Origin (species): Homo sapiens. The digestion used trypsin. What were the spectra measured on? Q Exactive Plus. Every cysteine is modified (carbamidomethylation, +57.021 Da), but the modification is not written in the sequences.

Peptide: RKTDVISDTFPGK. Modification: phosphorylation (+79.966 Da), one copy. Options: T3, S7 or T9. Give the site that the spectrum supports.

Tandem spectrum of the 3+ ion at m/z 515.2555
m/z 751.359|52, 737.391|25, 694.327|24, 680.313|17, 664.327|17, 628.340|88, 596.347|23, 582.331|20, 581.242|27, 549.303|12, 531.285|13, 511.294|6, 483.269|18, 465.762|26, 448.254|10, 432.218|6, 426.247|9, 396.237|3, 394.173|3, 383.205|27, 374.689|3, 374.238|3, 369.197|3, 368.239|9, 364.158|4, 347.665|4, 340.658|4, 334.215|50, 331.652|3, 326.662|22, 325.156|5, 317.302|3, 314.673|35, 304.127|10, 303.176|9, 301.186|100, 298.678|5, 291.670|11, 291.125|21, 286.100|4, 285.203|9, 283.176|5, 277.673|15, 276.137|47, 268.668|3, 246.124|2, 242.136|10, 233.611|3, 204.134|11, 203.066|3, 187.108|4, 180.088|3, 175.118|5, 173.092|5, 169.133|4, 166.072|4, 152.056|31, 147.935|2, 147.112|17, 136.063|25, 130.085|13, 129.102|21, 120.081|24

What is seen for b4++ at 291.125, b4 at 581.242 and y7 at 751.359 fits T3 and does not fit S7. The evidence from b4++ at 291.125, b4 at 581.242 and y7 at 751.359 fits T3 and not T9. So it is T3: RKT[Phospho]DVISDTFPGK.

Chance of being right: 0.99
Labelled peaks: immonium F at 120.081 | y1-H2O at 129.102 | y1-NH3 at 130.085 | y1 at 147.112 | y2-NH3 at 187.108 | int(SD) at 203.066 | y2 at 204.134 | b3++ at 233.611 | b4-H3PO4++ at 242.136 | y3-H2O at 283.176 | b2 at 285.203 | b4++ at 291.125 | b5-H3PO4++ at 291.670 | y3 at 301.186 | b5-H2O++ at 331.652 | b5++ at 340.658 | b3-H3PO4 at 368.239 | y4 at 448.254 | b4-H3PO4 at 483.269 | y5 at 549.303 | b4 at 581.242 | b5-H3PO4 at 582.331 | y6 at 664.327 | b5 at 680.313 | y12++ at 694.327 | y7 at 751.359